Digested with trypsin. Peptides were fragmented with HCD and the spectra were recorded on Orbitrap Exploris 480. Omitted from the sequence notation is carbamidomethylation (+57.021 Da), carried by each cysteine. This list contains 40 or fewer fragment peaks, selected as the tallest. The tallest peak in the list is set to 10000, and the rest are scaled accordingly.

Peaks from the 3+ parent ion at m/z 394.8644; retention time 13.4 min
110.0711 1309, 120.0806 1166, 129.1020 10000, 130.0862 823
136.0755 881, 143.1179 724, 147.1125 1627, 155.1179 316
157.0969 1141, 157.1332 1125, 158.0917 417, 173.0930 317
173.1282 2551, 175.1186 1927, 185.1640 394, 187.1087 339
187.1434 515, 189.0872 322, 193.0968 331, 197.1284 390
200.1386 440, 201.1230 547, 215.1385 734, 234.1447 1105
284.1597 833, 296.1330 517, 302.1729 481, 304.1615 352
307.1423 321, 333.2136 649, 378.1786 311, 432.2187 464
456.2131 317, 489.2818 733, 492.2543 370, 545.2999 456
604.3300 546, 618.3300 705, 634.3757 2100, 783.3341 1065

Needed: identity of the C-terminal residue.
It is lysine (K).

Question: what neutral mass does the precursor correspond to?
1181.571 Da, found by subtracting 1.00728 from the m/z and multiplying the difference by 3.

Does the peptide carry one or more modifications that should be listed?
None.

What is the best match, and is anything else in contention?
#1 TVAKFEEACK (0.99)

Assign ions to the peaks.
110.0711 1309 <none>, 120.0806 1166 <imm. F>, 129.1020 10000 <y1-H2O>, 130.0862 823 <y1-NH3>
136.0755 881 <none>, 143.1179 724 <none>, 147.1125 1627 <y1>, 155.1179 316 <none>
157.0969 1141 <none>, 157.1332 1125 <none>, 158.0917 417 <none>, 173.0930 317 <none>
173.1282 2551 <a2>, 175.1186 1927 <none>, 185.1640 394 <none>, 187.1087 339 <none>
187.1434 515 <none>, 189.0872 322 <none>, 193.0968 331 <none>, 197.1284 390 <none>
200.1386 440 <none>, 201.1230 547 <b2>, 215.1385 734 <none>, 234.1447 1105 <none>
284.1597 833 <none>, 296.1330 517 <none>, 302.1729 481 <none>, 304.1615 352 <none>
307.1423 321 <y2>, 333.2136 649 <none>, 378.1786 311 <y3>, 432.2187 464 <none>
456.2131 317 <y7^2>, 489.2818 733 <none>, 492.2543 370 <none>, 545.2999 456 <none>
604.3300 546 <none>, 618.3300 705 <none>, 634.3757 2100 <none>, 783.3341 1065 <y6>

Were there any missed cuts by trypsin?
The missed-cleavage count is 1, with no cut after K4.

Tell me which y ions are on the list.
y1, y2, y3, y6 and y7.

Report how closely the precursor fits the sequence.
Taking 394.8656 as the calculated m/z, the error equals -3.1 ppm.